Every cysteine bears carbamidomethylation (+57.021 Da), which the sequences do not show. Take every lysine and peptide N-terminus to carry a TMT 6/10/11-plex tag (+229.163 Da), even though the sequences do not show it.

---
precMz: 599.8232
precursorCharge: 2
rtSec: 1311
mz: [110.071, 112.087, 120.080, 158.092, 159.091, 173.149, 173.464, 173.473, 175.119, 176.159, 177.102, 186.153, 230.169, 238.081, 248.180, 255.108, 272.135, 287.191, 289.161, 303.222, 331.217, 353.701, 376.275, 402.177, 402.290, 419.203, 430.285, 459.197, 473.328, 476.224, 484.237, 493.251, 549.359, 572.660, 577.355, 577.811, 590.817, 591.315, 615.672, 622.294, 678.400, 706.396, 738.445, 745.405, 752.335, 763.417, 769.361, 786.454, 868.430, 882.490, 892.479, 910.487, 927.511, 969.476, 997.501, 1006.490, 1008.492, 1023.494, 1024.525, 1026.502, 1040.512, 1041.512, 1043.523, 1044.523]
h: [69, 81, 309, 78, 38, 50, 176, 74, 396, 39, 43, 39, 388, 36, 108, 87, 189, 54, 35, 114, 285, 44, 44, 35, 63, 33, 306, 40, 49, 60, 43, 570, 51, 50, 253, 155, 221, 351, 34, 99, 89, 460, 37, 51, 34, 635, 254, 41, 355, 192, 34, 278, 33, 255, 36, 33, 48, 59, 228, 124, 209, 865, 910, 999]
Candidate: TVFEGFNR
Probability correct: 99%
Formula: C52[13C]4H84N13[15N]O15; Theoretical neutral mass: 1197.6345 Da; Intensity explained: 57%; Backbone bonds with an ion: 7 of 7; Organism: Chaetomium thermophilum; Neutral mass: 1197.632 Da
Fragment assignments:
112.087 imm(R-NH3)
120.080 imm(F)
158.092 y1-NH3
175.119 y1
230.169 whole tag
272.135 y2-NH3
289.161 y2
303.222 a1
331.217 b1
402.290 a2
419.203 y3-NH3
430.285 b2
476.224 y4-NH3
493.251 y4
549.359 a3
577.355 b3
590.817 precursor-H2O++
591.315 precursor-NH3++
622.294 y5
678.400 a4
706.396 b4
745.405 b5-H2O
752.335 y6-NH3
763.417 b5
769.361 y6
868.430 y7
882.490 a6
892.479 b6-H2O
910.487 b6
1024.525 b7

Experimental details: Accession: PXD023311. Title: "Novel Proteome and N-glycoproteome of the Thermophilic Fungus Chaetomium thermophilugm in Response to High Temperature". Sample species: Thermochaetoides thermophila. Sample details: strain: CGMCC 3.17990; material: mycelium; medium: CCM medium; time: 3 days growth; temperature: 30, 50 and 55 °C mixed in one TMT set; fraction: 13. Proteolysis was carried out with trypsin. Precursors were fragmented using HCD; instrument: Q Exactive Plus.